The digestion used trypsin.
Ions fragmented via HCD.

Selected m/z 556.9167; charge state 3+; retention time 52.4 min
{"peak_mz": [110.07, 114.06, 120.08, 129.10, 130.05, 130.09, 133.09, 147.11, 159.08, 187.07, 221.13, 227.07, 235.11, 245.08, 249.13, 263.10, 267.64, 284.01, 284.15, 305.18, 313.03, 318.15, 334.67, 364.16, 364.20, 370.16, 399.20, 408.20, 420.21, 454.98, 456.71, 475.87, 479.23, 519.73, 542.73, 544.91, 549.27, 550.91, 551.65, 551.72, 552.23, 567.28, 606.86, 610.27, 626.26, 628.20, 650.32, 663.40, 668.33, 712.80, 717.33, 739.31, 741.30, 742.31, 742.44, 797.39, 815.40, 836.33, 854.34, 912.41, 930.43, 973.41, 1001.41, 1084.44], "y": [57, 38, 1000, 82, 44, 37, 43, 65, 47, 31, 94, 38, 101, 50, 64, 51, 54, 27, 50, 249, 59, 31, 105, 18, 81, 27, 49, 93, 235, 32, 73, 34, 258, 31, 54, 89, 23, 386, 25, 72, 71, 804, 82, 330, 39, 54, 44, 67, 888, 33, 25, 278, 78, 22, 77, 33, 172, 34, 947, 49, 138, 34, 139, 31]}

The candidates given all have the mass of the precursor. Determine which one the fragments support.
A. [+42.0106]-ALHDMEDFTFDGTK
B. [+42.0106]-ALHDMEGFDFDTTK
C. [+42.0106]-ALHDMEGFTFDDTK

A, [+42.0106]-ALHDMEDFTFDGTK.

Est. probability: 99%
Explained peaks: 120.08 imm F, 854.34 b7, 668.33 y6, 567.28 y5, 550.91 p-H2O^3+, 610.27 b5, 739.31 b6, 479.23 b4, 305.18 y3, 420.21 y4, 815.40 y7, 1001.41 b8, 930.43 y8, 334.67 y6^2+, 235.11 int. DF-CO, 221.13 int. FT-CO, 408.20 y7^2+, 129.10 y1-H2O, 364.20 b3, 456.71 y8-H2O^2+, 147.11 y1, 249.13 int. FT, 110.07 imm H, 542.73 b9-H2O^2+, 263.10 int. DF, 284.15 y5^2+, 399.20 y7-H2O^2+, 159.08 int. GT, 650.32 y6-H2O, 114.06 b1, 130.09 y1-NH3, 973.41 a8, 836.33 b7-H2O, 712.80 y12-H2O^2+, 797.39 y7-H2O, 1084.44 b9-H2O, 370.16 b6^2+, 549.27 y5-H2O